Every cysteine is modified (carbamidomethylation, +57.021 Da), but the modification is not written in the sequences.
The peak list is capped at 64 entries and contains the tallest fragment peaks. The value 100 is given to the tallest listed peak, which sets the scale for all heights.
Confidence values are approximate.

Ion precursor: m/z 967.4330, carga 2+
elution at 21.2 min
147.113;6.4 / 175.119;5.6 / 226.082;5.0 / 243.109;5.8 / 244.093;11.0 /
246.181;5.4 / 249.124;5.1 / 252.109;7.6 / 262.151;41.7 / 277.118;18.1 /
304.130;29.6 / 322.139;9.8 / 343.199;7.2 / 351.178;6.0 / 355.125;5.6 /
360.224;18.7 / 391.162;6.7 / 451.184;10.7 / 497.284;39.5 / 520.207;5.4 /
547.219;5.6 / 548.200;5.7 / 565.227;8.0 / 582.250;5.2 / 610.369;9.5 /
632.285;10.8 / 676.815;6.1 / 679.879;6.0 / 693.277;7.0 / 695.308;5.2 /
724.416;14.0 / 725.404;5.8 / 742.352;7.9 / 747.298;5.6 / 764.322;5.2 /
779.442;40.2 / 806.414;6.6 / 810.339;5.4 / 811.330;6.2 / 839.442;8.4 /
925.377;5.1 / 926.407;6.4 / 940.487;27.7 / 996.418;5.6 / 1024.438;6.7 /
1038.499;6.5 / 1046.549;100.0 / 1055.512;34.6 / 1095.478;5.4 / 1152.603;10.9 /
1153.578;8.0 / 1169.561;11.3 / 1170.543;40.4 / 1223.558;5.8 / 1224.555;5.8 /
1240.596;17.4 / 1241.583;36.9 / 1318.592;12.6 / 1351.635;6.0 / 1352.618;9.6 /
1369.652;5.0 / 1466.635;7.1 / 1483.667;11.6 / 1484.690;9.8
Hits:
  SSFENQAN[Deamidated]N[Deamidated]TDNIHNVK (very high)
Chemical formula: C79H120N24O33 | Theoretical neutral mass: 1932.8450 Da | Precursor mass error: +3.4 ppm | Intensity explained: 58% | Bond coverage: 14 of 16 | Residues whose order the peaks leave open: S1-F3
Matched peaks: 147.113 y1 +K | 246.181 y2 +V | 360.224 y3 +N | 497.284 y4 +H | 610.369 y5 +I | 724.416 y6 +N | 839.442 y7 +D | 940.487 y8 +T | 1055.512 y9 +N[Deamidated] | 1170.543 y10 +N[Deamidated] | 1241.583 y11 +A | 1369.652 y12 +Q | 1483.667 y13 +N | 742.352 y13(2+) | 322.139 b3 +SSF | 451.184 b4 +E | 565.227 b5 +N | 693.277 b6 +Q | 764.322 b7 +A | 343.199 y3-NH3 | 1038.499 y9-NH3 | 1223.558 y11-H2O | 1224.555 y11-NH3 | 1351.635 y12-H2O | 1352.618 y12-NH3 | 676.815 y12-NH3(2+) | 1466.635 y13-NH3 | 304.130 b3-H2O | 547.219 b5-H2O | 548.200 b5-NH3 | 747.298 b7-NH3 | 226.082 internal EN-H2O | 243.109 internal NQ | 244.093 internal EN | 249.124 internal FE-CO | 252.109 internal HN | 277.118 internal FE | 351.178 internal HNV | 391.162 internal FEN

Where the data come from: Digestion: trypsin. Acquisition instrument: Q Exactive.